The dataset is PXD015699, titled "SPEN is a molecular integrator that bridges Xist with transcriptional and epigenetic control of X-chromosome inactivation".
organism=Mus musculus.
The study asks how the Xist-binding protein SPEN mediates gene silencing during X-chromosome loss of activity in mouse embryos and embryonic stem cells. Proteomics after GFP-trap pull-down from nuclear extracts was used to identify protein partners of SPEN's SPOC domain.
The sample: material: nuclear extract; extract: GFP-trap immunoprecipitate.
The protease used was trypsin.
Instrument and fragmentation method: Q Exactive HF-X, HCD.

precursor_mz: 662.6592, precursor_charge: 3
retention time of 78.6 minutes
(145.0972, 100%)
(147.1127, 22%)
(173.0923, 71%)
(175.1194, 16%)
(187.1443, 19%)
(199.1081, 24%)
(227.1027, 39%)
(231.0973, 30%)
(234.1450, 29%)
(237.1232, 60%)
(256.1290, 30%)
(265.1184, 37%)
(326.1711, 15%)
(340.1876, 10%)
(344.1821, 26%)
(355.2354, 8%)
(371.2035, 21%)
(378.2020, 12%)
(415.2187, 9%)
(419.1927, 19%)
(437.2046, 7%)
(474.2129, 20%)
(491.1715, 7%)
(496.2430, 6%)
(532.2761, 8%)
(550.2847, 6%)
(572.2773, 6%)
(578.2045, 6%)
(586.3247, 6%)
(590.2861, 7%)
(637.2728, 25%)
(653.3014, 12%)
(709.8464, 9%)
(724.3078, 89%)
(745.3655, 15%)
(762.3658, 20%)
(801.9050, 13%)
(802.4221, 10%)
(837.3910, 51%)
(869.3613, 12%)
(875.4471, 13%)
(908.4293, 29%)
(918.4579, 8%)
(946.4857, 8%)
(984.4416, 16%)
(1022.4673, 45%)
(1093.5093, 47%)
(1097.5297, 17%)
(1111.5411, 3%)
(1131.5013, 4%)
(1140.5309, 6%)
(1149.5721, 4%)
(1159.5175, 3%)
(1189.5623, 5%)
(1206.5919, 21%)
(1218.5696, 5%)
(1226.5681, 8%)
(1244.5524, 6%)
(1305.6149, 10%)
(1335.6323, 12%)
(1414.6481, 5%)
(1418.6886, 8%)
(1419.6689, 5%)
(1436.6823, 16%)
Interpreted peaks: 145.0972 is a2 | 147.1127 is y1 | 173.0923 is b2 | 231.0973 is internal TE | 234.1450 is y2 | 237.1232 is internal TY-CO | 256.1290 is b3-H2O | 265.1184 is internal TY | 326.1711 is internal ITE-H2O | 344.1821 is internal ITE | 371.2035 is y3 | 378.2020 is internal TYI | 415.2187 is internal TELA | 437.2046 is b4 | 474.2129 is y4 | 491.1715 is internal SYCH | 532.2761 is b5-H2O | 550.2847 is b5 | 637.2728 is y5 | 709.8464 is y13-H2O++ | 724.3078 is y6 | 762.3658 is b7-H2O | 837.3910 is y7 | 875.4471 is b8-H2O | 908.4293 is y8 | 946.4857 is b9-H2O | 1022.4673 is y9 | 1093.5093 is y10 | 1149.5721 is b11 | 1189.5623 is y11-NH3 | 1206.5919 is y11 | 1335.6323 is y12 | 1436.6823 is y13
Best match: TATYITELANALSYCHSK
Probability: 99%
Next best: -
Mods: none; Elemental formula: C87H136N22O29S; Theoretical neutral mass: 1984.9564 Da; Precursor error: -0.3 ppm; Bonds covered: 15 of 17; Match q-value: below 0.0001; Species: Mus musculus; Measured neutral mass: 1984.956 Da